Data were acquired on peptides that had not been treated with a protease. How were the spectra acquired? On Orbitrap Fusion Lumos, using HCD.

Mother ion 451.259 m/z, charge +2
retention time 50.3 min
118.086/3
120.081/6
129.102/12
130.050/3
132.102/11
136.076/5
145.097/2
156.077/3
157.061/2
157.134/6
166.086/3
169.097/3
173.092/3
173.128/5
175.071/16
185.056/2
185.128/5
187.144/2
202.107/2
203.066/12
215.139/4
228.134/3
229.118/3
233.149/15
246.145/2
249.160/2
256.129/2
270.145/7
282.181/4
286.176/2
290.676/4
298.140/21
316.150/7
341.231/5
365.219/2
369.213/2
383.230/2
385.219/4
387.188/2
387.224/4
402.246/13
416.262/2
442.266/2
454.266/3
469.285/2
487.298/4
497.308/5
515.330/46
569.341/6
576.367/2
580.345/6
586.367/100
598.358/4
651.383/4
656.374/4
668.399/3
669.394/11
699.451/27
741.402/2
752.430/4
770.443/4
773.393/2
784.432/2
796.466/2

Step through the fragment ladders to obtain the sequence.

Neutral mass 900.503 Da (precursor m/z 451.259, 2+).

For the y series, read from the C-terminus and start from water plus a proton (19.018):
y1 118.086: +99.068 = V
y2 246.145: +128.059 = Q
y3 402.246: +156.101 = R
y4 515.330: +113.084 = L/I
y5 586.367: +71.037 = A
y6 699.451: +113.084 = L/I
Subtract the last y ion from the whole peptide (MH+): 202.06 = a gap that may be A + M, or C + V, or D + S (this step gives no order)

b series, N-terminal end first, starting from the mass of a proton (1.007):
b2 203.066: +202.059 = a gap that may be A + M, or C + V, or D + S (this step gives no order)
b3 316.150: +113.084 = L/I
b4 387.188: +71.038 = A
b6 656.374: +269.186 = a gap that may be L/I + R (this step gives no order)
b7 784.432: +128.058 = Q
Gap between the last b ion and the whole peptide (MH+, less water): 99.07 = V

Reading, N- to C-terminus: {202.059}LALRQV (unresolved stretches are given as masses). Any L could be I.

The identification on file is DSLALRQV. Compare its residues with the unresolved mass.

202.059 = DS (calculated 202.059)
Peptide mass: 900.503 Da (calculated).

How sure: almost certain
Peak labels: {"y1 +V": 118.086, "y2 +Q": 246.145, "y3 +R": 402.246, "y4 +L": 515.330, "y5 +A": 586.367, "y6 +L": 699.451, "b2 +DS": 203.066, "b3 +L": 316.150, "b4 +A": 387.188, "b6 +LR": 656.374, "b7 +Q": 784.432, "y2-H2O": 228.134, "y2-NH3": 229.118, "y3-NH3": 385.219, "y5-NH3": 569.341, "b2-H2O": 185.056, "b3-H2O": 298.140, "a2": 175.071, "internal LA-CO": 157.134, "internal LA": 185.128, "internal ALR": 341.231, "internal ALRQ": 469.285}